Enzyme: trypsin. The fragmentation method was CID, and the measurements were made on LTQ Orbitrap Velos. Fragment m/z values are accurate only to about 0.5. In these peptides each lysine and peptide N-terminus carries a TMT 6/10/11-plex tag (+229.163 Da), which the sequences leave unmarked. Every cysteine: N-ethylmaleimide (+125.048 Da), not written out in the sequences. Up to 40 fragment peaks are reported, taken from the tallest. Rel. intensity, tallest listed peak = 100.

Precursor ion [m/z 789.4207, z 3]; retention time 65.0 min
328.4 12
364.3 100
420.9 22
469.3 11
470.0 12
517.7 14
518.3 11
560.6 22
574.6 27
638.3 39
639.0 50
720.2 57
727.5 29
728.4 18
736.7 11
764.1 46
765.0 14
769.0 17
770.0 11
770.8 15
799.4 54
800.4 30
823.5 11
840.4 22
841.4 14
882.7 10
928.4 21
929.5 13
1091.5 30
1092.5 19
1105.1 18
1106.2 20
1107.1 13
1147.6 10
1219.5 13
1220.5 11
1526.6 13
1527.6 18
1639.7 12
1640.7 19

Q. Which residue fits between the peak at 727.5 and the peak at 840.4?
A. The gap is 112.9, which matches leucine or isoleucine (L/I), residue mass 113.1.

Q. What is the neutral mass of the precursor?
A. 2365.240 Da, from (m/z − 1.00728) × 3.

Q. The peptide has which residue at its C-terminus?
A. Arginine (R).

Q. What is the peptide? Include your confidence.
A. ERPDLPPIQYEPVLCSR [very high, 99%]

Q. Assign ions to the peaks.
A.
| m/z | ion |
|---|---|
| 799.4 | y(6) |
| 928.4 | y(7) |
| 1091.5 | y(8) |
| 1219.5 | y(9) |
| 1526.6 | y(12) |
| 764.1 | y(12)²⁺ |
| 1639.7 | y(13) |
| 727.5 | b(4) |
| 364.3 | b(4)²⁺ |
| 840.4 | b(5) |
| 420.9 | b(5)²⁺ |
| 469.3 | b(6)²⁺ |
| 517.7 | b(7)²⁺ |
| 1147.6 | b(8) |
| 574.6 | b(8)²⁺ |
| 638.3 | b(9)²⁺ |
| 720.2 | b(10)²⁺ |
| 882.7 | b(13)²⁺ |
| 823.5 | b(5)-NH3 |
| 800.4 | y(6) M+1 |
| 841.4 | b(5) M+1 |
| 929.5 | y(7) M+1 |
| 1092.5 | y(8) M+1 |
| 1220.5 | y(9) M+1 |